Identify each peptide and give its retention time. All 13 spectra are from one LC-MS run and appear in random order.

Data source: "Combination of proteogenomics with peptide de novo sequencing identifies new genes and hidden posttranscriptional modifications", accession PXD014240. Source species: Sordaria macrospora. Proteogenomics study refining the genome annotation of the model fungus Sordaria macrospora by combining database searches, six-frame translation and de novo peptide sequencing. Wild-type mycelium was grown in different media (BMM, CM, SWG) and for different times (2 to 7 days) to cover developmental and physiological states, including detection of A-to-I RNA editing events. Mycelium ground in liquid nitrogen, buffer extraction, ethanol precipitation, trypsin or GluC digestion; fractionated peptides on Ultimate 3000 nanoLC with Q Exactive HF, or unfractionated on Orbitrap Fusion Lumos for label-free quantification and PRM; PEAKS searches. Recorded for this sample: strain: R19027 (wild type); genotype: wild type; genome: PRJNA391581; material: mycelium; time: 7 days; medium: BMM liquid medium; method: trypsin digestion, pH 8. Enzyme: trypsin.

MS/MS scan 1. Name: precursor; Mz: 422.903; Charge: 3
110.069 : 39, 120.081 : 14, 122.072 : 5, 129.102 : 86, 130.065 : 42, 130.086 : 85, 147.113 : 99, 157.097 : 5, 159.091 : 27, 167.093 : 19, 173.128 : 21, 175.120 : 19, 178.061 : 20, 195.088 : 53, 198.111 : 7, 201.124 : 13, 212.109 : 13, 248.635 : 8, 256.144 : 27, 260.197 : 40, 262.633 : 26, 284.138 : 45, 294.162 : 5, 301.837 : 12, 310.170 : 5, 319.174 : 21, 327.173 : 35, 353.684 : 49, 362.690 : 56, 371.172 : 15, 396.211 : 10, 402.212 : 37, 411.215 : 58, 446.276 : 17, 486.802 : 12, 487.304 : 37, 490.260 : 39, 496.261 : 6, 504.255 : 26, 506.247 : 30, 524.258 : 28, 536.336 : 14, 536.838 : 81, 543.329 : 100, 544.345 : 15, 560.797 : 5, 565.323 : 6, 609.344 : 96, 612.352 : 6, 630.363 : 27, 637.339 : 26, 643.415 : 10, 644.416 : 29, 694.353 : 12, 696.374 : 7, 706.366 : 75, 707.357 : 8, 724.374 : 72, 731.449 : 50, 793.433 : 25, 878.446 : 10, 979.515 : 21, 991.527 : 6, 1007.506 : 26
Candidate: HRETLSPWLK
How sure: firm, 99%
Ion assignments: 543.33 [y4], 147.11 [y1], 609.34 [a5], 129.10 [y1-H2O], 130.09 [y1-NH3], 706.37 [b6-H2O], 724.37 [b6], 411.22 [b7++], 362.69 [b6++], 353.68 [b6-H2O++], 284.14 [int. PW], 260.20 [y2], 402.21 [b7-H2O++], 506.25 [b4-H2O], 524.26 [b4], 630.36 [y5], 256.14 [int. PW-CO], 159.09 [immonium W], 262.63 [b4++], 637.34 [b5], 1007.51 [b8], 504.26 [b8++], 173.13 [int. LS-CO], 979.52 [a8], 319.17 [b5++], 446.28 [y3], 371.17 [int. SPW], 201.12 [int. LS], 212.11 [b3++], 565.32 [y9++], 496.26 [a4], 612.35 [y5-H2O], 310.17 [b5-H2O++], 560.80 [b9++]
tR = 25.3 min

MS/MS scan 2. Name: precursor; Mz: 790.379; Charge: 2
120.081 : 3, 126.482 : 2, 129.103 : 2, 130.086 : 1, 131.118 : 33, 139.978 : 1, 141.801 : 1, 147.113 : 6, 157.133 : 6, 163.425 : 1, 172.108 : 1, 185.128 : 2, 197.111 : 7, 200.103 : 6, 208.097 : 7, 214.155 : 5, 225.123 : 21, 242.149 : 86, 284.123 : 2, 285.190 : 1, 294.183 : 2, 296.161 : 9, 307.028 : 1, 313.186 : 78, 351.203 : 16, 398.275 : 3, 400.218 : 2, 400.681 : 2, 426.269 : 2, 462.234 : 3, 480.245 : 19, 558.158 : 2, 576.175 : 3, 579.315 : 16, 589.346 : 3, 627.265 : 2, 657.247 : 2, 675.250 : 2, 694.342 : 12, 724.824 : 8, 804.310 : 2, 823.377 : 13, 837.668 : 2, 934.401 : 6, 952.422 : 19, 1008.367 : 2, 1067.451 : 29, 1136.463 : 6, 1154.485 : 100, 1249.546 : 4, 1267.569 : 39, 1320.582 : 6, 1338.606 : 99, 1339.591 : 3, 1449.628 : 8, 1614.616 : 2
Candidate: IQALSDEEDVEGFK
How sure: firm, 99%
Ion assignments: 1154.49 [y10], 1338.61 [y12], 242.15 [b2], 313.19 [b3], 1267.57 [y11], 1067.45 [y9], 225.12 [b2-NH3], 952.42 [y8], 480.25 [y4], 579.32 [y5], 351.20 [y3], 823.38 [y7], 694.34 [y6], 296.16 [b3-NH3], 1449.63 [y13-NH3], 724.82 [y13-H2O++], 200.10 [int. QA], 1136.46 [y10-H2O], 1320.58 [y12-H2O], 157.13 [int. AL-CO], 147.11 [y1], 214.16 [a2], 1249.55 [y11-H2O], 462.23 [y4-H2O], 398.28 [a4], 120.08 [immonium F], 185.13 [int. AL], 129.10 [y1-H2O], 294.18 [y2], 426.27 [b4], 400.22 [int. QALS], 285.19 [a3], 172.11 [int. QA-CO], 130.09 [y1-NH3]
tR = 46.6 min

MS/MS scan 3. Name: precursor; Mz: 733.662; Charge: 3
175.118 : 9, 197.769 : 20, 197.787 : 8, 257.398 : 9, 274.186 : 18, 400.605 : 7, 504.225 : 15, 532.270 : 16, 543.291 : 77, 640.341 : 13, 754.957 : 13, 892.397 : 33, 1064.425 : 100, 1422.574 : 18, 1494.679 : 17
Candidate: IRSGEPHDDKGDMNDEEVR
How sure: firm, 99%
Ion assignments: 1064.43 [y9], 543.29 [b5], 1422.57 [y12], 274.19 [y2], 532.27 [y4], 504.23 [b9++], 640.34 [b6], 175.12 [y1]
tR = 5.6 min

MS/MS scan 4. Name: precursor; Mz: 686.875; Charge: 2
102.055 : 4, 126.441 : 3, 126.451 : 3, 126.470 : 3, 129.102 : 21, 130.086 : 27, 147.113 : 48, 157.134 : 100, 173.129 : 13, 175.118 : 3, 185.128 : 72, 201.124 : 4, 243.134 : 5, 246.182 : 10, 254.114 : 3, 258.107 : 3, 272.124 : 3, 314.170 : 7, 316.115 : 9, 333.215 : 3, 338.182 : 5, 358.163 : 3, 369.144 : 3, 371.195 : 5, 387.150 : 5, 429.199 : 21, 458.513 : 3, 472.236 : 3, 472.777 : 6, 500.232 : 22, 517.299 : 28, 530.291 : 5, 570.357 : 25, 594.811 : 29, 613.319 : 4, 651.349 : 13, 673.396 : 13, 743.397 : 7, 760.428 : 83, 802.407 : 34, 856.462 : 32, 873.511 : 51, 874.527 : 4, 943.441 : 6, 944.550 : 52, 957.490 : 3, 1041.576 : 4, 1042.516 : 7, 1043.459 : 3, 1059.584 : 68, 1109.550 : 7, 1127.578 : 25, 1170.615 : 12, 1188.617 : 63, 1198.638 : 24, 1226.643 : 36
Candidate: ALEDAISRPSSVK
How sure: firm, 99%
Ion assignments: 157.13 [a2], 760.43 [y7], 185.13 [b2], 1059.58 [y10], 1188.62 [y11], 944.55 [y9], 873.51 [y8], 147.11 [y1], 1226.64 [b12], 856.46 [b8], 594.81 [y11++], 517.30 [y5], 130.09 [y1-NH3], 1127.58 [b11], 1198.64 [a12], 500.23 [b5], 429.20 [b4], 129.10 [y1-H2O], 173.13 [int. IS-CO], 651.35 [y12++], 673.40 [y6], 1170.62 [y11-H2O], 246.18 [y2], 316.12 [int. EDA], 743.40 [y7-NH3], 314.17 [b3], 1109.55 [b11-H2O], 472.78 [y9++], 371.20 [int. PSSV], 243.13 [int. LE], 530.29 [y10++], 102.06 [immonium E], 613.32 [b6], 1041.58 [y10-H2O], 201.12 [int. IS], 472.24 [a5], 358.16 [int. LED], 333.22 [y3], 254.11 [int. PSS-H2O], 272.12 [int. PSS]
tR = 24.6 min

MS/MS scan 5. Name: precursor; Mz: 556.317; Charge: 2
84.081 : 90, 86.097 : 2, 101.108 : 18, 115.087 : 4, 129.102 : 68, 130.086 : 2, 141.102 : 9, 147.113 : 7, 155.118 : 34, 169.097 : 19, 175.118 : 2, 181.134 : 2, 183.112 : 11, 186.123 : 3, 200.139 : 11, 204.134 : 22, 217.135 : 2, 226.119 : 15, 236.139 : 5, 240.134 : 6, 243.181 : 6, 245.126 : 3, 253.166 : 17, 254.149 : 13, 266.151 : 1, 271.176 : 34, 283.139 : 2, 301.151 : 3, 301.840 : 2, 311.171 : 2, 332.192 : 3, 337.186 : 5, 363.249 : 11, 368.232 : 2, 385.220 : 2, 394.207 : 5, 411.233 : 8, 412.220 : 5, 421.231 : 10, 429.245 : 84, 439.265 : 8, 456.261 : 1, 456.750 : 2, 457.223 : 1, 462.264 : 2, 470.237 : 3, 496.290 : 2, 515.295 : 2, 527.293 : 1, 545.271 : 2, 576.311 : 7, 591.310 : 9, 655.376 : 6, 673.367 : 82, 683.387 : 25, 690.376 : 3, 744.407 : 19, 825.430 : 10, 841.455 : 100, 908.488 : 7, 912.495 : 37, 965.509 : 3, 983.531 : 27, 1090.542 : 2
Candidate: KAAPAPFPQGK
How sure: firm, 99%
Ion assignments: 841.46 [y8], 84.08 [immonium K-NH3], 429.25 [y4], 673.37 [y6], 129.10 [y1-H2O], 912.50 [y9], 271.18 [b3], 983.53 [y10], 683.39 [b7], 204.13 [y2], 744.41 [y7], 169.10 [int. AP], 101.11 [a1], 253.17 [b3-H2O], 226.12 [int. PQ], 254.15 [b3-NH3], 183.11 [b2-NH3], 200.14 [b2], 421.23 [y8++], 141.10 [int. AP-CO], 439.27 [b5], 411.23 [y4-H2O], 147.11 [y1], 576.31 [y5], 908.49 [b9], 240.13 [int. AAP], 243.18 [a3], 337.19 [y6++], 412.22 [y4-NH3], 332.19 [y3], 470.24 [int. PFPQ], 186.12 [y2-H2O], 965.51 [b10], 245.13 [int. PF], 130.09 [y1-NH3], 456.75 [y9++], 368.23 [b4], 217.14 [int. PF-CO], 311.17 [int. AAPA], 283.14 [int. PQG], 266.15 [int. PAP]
tR = 10.4 min

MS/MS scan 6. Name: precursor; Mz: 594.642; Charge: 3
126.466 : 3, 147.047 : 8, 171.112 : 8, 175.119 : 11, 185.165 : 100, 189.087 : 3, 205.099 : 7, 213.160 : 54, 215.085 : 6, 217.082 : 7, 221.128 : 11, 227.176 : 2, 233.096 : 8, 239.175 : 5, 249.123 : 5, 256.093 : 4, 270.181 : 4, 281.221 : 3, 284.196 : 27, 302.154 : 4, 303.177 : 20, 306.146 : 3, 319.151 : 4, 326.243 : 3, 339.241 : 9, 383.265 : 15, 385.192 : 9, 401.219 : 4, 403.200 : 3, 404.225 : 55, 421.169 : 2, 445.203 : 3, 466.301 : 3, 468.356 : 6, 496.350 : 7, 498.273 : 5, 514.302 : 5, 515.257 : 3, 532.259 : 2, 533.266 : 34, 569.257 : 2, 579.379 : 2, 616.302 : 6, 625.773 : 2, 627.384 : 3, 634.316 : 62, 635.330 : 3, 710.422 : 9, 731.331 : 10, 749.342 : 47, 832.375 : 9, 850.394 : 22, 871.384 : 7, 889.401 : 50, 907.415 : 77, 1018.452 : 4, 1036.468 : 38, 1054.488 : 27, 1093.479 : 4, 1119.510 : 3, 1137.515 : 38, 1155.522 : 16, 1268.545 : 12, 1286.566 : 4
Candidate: VILGLMTFGTDTETGAR
How sure: firm, 99%
Ion assignments: 185.17 [a2], 907.42 [y9], 634.32 [y6], 404.23 [y4], 213.16 [b2], 889.40 [y9-H2O], 749.34 [y7], 1036.47 [y10-H2O], 1137.52 [y11-H2O], 533.27 [y5], 284.20 [int. ILG], 1054.49 [y10], 850.39 [y8], 303.18 [y3], 1155.52 [y11], 383.27 [b4], 1268.55 [y12-H2O], 175.12 [y1], 221.13 [int. TF-CO], 731.33 [y7-H2O], 832.38 [y8-H2O], 710.42 [b7-H2O], 233.10 [int. MT], 171.11 [int. LG], 217.08 [int. TD], 496.35 [b5], 205.10 [int. FG], 468.36 [a5], 215.09 [int. MT-H2O], 616.30 [y6-H2O], 249.12 [int. TF], 302.15 [int. GLM], 1286.57 [y12], 515.26 [y5-H2O], 326.24 [b3], 306.15 [int. TFG], 627.38 [b6], 445.20 [y9-H2O++], 403.20 [int. GLMT], 189.09 [int. TD-CO], 227.18 [int. IL], 421.17 [int. FGTD], 569.26 [y11-H2O++]
tR = 77.2 min

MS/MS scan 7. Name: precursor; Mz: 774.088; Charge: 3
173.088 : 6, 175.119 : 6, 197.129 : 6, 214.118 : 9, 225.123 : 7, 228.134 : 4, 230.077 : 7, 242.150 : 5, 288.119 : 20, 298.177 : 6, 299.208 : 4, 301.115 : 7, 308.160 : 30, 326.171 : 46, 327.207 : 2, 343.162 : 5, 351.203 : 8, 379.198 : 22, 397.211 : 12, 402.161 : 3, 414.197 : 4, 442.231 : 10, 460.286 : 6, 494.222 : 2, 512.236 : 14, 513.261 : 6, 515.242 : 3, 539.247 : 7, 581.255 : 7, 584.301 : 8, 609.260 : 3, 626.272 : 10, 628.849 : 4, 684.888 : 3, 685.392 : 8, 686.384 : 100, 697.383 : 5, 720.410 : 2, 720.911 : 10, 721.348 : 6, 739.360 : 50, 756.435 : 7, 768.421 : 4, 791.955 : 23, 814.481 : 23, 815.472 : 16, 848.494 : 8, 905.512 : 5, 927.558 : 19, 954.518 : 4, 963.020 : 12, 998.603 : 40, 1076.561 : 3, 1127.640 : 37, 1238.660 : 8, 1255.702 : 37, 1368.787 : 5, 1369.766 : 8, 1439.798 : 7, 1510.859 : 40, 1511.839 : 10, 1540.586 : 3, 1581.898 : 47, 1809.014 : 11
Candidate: (-17.03)-QLTADNLAAAIQEALKPETLAR
How sure: firm, 99%
Ion assignments: 686.38 [y6], 739.36 [b7], 1581.90 [y15], 326.17 [b3], 998.60 [y9], 1510.86 [y14], 1255.70 [y11], 1127.64 [y10], 308.16 [b3-H2O], 814.48 [y7], 379.20 [b4-H2O], 288.12 [int. TAD], 927.56 [y8], 512.24 [b5], 397.21 [b4], 1809.01 [y17], 442.23 [int. AIQE], 626.27 [b6], 214.12 [int. AAA], 1238.66 [y11-NH3], 301.12 [int. ADN], 225.12 [b2], 1439.80 [y13], 230.08 [int. DN], 175.12 [y1], 460.29 [y4], 721.35 [b7-H2O], 298.18 [a3], 197.13 [a2], 343.16 [int. DNL], 242.15 [int. IQ], 1368.79 [y12], 768.42 [p-NH3+++], 228.13 [int. NL], 414.20 [int. ADNL], 402.16 [int. TADN], 684.89 [y12++], 609.26 [b6-NH3], 494.22 [b5-H2O], 720.41 [y13++]
tR = 111.4 min

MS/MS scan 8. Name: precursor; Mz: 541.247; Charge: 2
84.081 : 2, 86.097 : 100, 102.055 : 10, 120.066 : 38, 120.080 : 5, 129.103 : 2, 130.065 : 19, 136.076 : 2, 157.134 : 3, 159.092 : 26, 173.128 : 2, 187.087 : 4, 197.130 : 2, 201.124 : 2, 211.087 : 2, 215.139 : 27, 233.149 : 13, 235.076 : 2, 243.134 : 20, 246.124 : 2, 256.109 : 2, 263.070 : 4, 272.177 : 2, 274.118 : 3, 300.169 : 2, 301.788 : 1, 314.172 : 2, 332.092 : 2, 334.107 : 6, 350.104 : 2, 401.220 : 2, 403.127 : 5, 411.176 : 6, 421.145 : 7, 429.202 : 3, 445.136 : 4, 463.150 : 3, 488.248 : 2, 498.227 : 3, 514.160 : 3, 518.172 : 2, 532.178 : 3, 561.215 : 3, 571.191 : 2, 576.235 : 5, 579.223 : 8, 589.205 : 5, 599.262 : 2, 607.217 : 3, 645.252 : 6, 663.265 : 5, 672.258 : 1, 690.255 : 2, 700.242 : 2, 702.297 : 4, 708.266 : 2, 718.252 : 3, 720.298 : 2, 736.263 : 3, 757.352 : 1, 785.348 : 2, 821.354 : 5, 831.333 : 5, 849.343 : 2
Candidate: IEADM(+15.99)SWLT
How sure: firm, 99%
Ion assignments: 86.10 [immonium L/I], 120.07 [y1], 215.14 [a2], 159.09 [immonium W], 243.13 [b2], 233.15 [y2], 102.06 [y1-H2O], 645.25 [b6-H2O], 334.11 [int. ADM(+15.99)], 663.27 [b6], 831.33 [b7-H2O], 821.35 [y7-H2O], 576.24 [b5], 263.07 [int. DM(+15.99)], 274.12 [int. SW], 429.20 [b4], 463.15 [int. EADM(+15.99)], 849.34 [b7], 314.17 [b3], 332.09 [int. DM(+15.99)S-H2O], 488.25 [y4-H2O], 401.22 [y3-H2O], 350.10 [int. DM(+15.99)S], 272.18 [int. WL-CO], 256.11 [int. SW-H2O], 235.08 [int. M(+15.99)S], 246.12 [int. SW-CO], 300.17 [int. WL], 785.35 [b7-CH4SO]
tR = 60.8 min

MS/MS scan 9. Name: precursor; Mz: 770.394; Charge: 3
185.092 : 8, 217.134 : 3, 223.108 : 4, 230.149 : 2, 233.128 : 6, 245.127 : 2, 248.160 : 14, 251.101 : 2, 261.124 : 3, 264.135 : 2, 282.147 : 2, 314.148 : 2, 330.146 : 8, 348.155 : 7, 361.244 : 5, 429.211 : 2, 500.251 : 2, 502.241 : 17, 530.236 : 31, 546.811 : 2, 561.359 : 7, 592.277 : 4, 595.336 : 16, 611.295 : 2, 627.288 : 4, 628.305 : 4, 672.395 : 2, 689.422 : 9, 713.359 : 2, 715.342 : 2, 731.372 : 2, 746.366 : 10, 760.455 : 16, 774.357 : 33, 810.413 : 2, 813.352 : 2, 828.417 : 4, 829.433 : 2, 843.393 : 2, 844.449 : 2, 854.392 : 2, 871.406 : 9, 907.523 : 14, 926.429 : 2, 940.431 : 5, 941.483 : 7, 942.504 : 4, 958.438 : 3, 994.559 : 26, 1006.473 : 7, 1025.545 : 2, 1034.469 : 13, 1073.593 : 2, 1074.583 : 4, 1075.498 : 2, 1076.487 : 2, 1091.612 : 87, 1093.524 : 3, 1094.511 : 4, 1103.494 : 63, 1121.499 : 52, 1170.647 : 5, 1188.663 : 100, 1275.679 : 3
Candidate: YSAAHPFPYSPPSFAQSLLTK
How sure: firm, 99%
Ion assignments: 1188.66 [y11], 1091.61 [y10], 1103.49 [b10-H2O], 1121.50 [b10], 774.36 [b7], 530.24 [b5], 994.56 [y9], 502.24 [a5], 760.46 [y7], 248.16 [y2], 907.52 [y8], 1034.47 [b9], 746.37 [a7], 689.42 [y6], 871.41 [b8], 330.15 [int. PYS-H2O], 185.09 [int. SP], 561.36 [y5], 1006.47 [a9], 348.16 [int. PYS], 233.13 [int. PY-CO], 361.24 [y3], 1170.65 [y11-H2O], 223.11 [a2], 1074.58 [y10-NH3], 628.31 [int. PPSFAQ], 627.29 [b6], 592.28 [int. PFPYS], 261.12 [int. PY], 217.13 [int. PF-CO], 1275.68 [y12], 1073.59 [y10-H2O], 245.13 [int. PF], 264.14 [int. SPP-H2O], 500.25 [int. PPSFA], 282.15 [int. SPP], 230.15 [y2-H2O], 429.21 [int. PPSF], 251.10 [b2], 314.15 [b6++], 672.40 [y6-NH3]
tR = 71.2 min

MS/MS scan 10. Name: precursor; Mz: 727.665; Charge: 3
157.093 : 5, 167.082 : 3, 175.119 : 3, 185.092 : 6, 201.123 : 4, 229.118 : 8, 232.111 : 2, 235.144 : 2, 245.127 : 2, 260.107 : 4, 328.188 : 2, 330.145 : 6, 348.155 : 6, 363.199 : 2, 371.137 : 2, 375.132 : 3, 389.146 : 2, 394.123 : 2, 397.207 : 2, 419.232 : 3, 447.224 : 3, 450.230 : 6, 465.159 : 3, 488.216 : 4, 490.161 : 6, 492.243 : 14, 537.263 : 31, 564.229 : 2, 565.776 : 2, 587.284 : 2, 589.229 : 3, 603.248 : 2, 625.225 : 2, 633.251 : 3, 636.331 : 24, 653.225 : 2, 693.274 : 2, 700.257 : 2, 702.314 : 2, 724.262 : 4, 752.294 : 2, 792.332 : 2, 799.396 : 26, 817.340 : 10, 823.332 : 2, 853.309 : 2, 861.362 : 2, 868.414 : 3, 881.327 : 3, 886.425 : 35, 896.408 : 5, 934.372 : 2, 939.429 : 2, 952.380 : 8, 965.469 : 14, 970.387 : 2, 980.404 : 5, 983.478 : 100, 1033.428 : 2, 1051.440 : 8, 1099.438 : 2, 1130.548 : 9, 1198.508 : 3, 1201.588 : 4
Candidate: VEVC(+57.02)VDDYAFPSYVSSTSR
How sure: firm, 99%
Ion assignments: 983.48 [y9], 886.43 [y8], 537.26 [y5], 799.40 [y7], 636.33 [y6], 492.24 [y9++], 965.47 [y9-H2O], 817.34 [b7], 1130.55 [y10], 1051.44 [b9], 229.12 [b2], 185.09 [int. PS], 450.23 [y4], 330.15 [int. PSY-H2O], 490.16 [int. C(+57.02)VDD], 348.16 [int. PSY], 980.40 [b8], 260.11 [int. VC(+57.02)], 201.12 [a2], 488.22 [b4], 1201.59 [y11], 868.41 [y8-H2O], 465.16 [int. DDYA], 167.08 [int. PS-H2O], 447.22 [int. PSYV], 375.13 [int. C(+57.02)VD], 1198.51 [b10], 175.12 [y1], 328.19 [b3], 394.12 [int. DDY], 702.31 [b6], 245.13 [y2-NH3], 1033.43 [b9-H2O], 232.11 [int. VC(+57.02)-CO], 565.78 [y10++], 587.28 [b5], 389.15 [int. EVC(+57.02)], 371.14 [int. EVC(+57.02)-H2O], 363.20 [y3]
tR = 68.4 min

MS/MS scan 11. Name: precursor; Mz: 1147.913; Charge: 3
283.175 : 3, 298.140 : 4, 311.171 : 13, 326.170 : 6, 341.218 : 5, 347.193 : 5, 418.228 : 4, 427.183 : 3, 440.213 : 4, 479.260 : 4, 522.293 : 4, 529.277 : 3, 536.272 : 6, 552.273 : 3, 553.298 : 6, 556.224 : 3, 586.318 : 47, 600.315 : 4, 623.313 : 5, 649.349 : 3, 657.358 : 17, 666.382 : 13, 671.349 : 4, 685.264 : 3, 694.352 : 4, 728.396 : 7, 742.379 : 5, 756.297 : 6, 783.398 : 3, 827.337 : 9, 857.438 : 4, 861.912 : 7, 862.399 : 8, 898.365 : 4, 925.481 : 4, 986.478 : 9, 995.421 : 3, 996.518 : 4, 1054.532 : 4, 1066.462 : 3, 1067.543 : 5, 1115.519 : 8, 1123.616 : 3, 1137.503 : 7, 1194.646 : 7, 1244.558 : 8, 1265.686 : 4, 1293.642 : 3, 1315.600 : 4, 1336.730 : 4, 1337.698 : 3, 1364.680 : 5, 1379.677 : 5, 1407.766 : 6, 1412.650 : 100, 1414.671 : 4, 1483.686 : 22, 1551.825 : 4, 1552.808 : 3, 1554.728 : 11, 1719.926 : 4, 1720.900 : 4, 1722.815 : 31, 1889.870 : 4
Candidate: LNIPDLPVGGFAAAASGPAPAAAPAEEEEAAPAAAEK
How sure: firm, 99%
Ion assignments: 1412.65 [y14], 586.32 [y6], 1722.82 [y18], 1483.69 [y15], 657.36 [y7], 666.38 [b6], 311.17 [int. PVGG], 1554.73 [y16], 986.48 [y10], 1115.52 [y11], 1244.56 [y12], 1194.65 [b12], 728.40 [y8], 861.91 [y18++], 553.30 [b5], 326.17 [int. IPD], 536.27 [b5-NH3], 1407.77 [b15], 347.19 [y3], 1379.68 [y31-H2O++], 341.22 [b3], 857.44 [y9], 418.23 [y4], 298.14 [int. PAE], 1719.93 [b19], 1551.83 [b17], 522.29 [int. PDLPV], 1265.69 [b13], 1336.73 [b14], 1315.60 [y13], 440.21 [int. NIPD], 479.26 [int. PAPAAA], 649.35 [b6-NH3], 427.18 [int. PAEE], 556.22 [int. PAEEE], 685.26 [int. PAEEEE], 1123.62 [b11], 529.28 [int. PVGGFA]
tR = 86.8 min

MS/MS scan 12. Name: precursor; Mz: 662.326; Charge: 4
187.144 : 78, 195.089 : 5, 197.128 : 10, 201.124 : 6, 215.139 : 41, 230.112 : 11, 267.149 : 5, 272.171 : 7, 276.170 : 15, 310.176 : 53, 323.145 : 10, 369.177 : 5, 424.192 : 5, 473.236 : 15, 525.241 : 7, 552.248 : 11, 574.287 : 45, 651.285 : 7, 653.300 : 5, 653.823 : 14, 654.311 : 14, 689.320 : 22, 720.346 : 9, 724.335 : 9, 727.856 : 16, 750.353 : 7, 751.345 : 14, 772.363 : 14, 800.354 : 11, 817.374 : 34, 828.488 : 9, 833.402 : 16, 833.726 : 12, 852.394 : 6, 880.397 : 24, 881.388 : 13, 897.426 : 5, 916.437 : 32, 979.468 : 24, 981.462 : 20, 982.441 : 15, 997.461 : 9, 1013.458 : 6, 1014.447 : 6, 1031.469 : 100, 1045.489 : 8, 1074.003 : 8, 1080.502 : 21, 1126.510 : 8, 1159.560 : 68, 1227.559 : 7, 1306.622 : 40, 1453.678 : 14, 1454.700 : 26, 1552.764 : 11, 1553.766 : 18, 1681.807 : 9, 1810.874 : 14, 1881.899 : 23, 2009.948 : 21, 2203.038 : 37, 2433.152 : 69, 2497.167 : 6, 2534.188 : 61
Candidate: ITTQGHQAQEVFFKDVQDTYYK
How sure: firm, 99%
Ion assignments: 1031.47 [y8], 187.14 [a2], 1159.56 [y9], 310.18 [y2], 574.29 [y4], 215.14 [b2], 1306.62 [y10], 2203.04 [y18], 817.37 [y6], 916.44 [y7], 689.32 [y5], 1553.77 [y12 isotope], 276.17 [int. FK], 473.24 [y3], 653.82 [y10++], 1453.68 [y11], 1552.76 [y12], 230.11 [int. TQ], 800.35 [y6-NH3], 197.13 [b2-H2O], 323.15 [int. QGH], 1681.81 [y13], 1014.45 [y8-NH3], 1013.46 [y8-H2O], 424.19 [int. TQGH], 195.09 [int. GH]
tR = 48.2 min

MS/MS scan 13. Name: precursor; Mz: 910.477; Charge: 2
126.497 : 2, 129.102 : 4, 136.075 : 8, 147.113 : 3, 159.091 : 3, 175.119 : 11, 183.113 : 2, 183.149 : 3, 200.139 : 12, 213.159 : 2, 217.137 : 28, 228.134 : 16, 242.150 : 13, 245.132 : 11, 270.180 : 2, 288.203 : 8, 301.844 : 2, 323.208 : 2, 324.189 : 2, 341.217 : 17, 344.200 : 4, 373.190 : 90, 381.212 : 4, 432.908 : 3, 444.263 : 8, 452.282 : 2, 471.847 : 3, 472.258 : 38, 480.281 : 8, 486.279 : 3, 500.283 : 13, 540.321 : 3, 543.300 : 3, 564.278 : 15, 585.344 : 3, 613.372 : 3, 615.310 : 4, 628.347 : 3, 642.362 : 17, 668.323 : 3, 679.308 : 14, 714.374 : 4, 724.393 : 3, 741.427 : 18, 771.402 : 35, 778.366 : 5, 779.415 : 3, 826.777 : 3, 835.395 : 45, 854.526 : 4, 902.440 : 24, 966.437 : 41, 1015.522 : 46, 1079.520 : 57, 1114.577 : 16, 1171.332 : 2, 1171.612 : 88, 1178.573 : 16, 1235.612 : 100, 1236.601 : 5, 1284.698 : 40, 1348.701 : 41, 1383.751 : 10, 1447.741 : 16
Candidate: MIQVLGVLMGVDM(+15.99)ELR
How sure: firm, 99%
Ion assignments: 1235.61 [y11], 373.19 [b3], 1171.61 [y11-CH4SO], 1079.52 [y9], 1015.52 [y9-CH4SO], 835.40 [y7], 1348.70 [y12], 966.44 [y8], 1284.70 [y12-CH4SO], 472.26 [b4], 771.40 [y7-CH4SO], 217.14 [a2], 902.44 [y8-CH4SO], 741.43 [b7], 341.22 [int. IQV], 642.36 [b6], 228.13 [int. QV], 1178.57 [y10], 564.28 [y4], 679.31 [y5], 500.28 [y4-CH4SO], 242.15 [int. IQ], 200.14 [int. QV-CO], 245.13 [b2], 175.12 [y1], 288.20 [y2], 444.26 [a4], 778.37 [y6], 854.53 [b8], 615.31 [y5-CH4SO], 714.37 [y6-CH4SO], 344.20 [int. VLM], 724.39 [y13++], 779.42 [y14-H2O++], 585.34 [b5], 270.18 [int. VLG], 213.16 [int. VL]
tR = 101.7 min